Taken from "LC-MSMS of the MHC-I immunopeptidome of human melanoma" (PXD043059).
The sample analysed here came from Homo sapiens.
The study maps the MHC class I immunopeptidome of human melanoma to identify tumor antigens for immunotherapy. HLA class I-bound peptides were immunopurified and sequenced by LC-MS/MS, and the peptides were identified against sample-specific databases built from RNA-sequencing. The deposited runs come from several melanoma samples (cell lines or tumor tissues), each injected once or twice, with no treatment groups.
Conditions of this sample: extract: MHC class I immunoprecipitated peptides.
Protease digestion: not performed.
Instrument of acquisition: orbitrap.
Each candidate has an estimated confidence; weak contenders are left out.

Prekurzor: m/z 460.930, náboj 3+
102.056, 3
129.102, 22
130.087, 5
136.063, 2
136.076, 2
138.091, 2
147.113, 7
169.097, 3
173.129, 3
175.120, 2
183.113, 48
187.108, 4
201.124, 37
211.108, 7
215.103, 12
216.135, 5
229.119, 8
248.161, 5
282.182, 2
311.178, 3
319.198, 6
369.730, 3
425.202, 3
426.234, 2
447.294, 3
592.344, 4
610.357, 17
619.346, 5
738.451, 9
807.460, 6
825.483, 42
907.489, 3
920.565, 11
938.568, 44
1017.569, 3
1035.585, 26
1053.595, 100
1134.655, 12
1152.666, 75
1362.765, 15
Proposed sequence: EVVDLSKYKATK (prob. 99%)
PTMs: none
Backbone bonds with an ion: 10 of 11
Protein match: Uveal autoantigen with coiled-coil domains and ankyrin repeats (UACA, Q9BZF9)
Position in protein: 1222-1233
Residues whose order the peaks leave open: E1-V2
Fragment matches: a1 = 102.056, y1-H2O = 129.102, y1-NH3 = 130.087, immonium Y = 136.076, y1 = 147.113, VD-CO internal = 187.108, a2 = 201.124, b2-H2O = 211.108, VD internal = 215.103, SK internal = 216.135, b2 = 229.119, y2 = 248.161, y3 = 319.198, y6^2 = 369.730, b4-H2O = 425.202, y4 = 447.294, y5-H2O = 592.344, y5 = 610.357, y6 = 738.451, y7 = 825.483, y8-H2O = 920.565, y8 = 938.568, y9-H2O = 1035.585, y9 = 1053.595, y10-H2O = 1134.655, y10 = 1152.666